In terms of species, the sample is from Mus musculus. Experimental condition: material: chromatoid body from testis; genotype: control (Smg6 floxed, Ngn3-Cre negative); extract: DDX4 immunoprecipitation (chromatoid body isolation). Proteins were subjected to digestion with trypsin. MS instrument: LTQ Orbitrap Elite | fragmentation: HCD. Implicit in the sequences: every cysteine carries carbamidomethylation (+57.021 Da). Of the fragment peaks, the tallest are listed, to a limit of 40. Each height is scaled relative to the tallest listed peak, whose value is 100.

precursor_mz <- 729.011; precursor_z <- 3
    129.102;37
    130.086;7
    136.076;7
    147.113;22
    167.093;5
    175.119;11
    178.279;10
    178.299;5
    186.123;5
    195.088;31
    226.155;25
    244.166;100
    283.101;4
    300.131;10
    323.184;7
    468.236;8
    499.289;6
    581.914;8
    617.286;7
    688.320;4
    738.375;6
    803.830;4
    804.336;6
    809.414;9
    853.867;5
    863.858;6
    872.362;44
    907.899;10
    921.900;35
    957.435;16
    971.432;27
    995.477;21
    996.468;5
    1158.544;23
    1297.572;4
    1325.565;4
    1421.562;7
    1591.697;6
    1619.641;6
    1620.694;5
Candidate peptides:
- HGKYMACCMLYRGDVVPK (highly likely, 90%)
Mods: only the fixed ones; Theoretical neutral mass: 2184.0101 Da; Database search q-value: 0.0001; Residues whose order the peaks leave open: H1-G2, Y4-M5, C7-D14
Labelled peaks: 129.102 is y(1)-H2O; 130.086 is y(1)-NH3; 136.076 is Y immonium; 147.113 is y(1); 167.093 is a(2); 186.123 is internal GK; 195.088 is b(2); 226.155 is y(2)-H2O; 244.166 is y(2); 323.184 is b(3); 468.236 is b(4)-H2O; 617.286 is b(5); 688.320 is b(6); 863.858 is b(14)-NH3^2; 872.362 is b(14)^2; 921.900 is b(15)^2; 971.432 is b(16)^2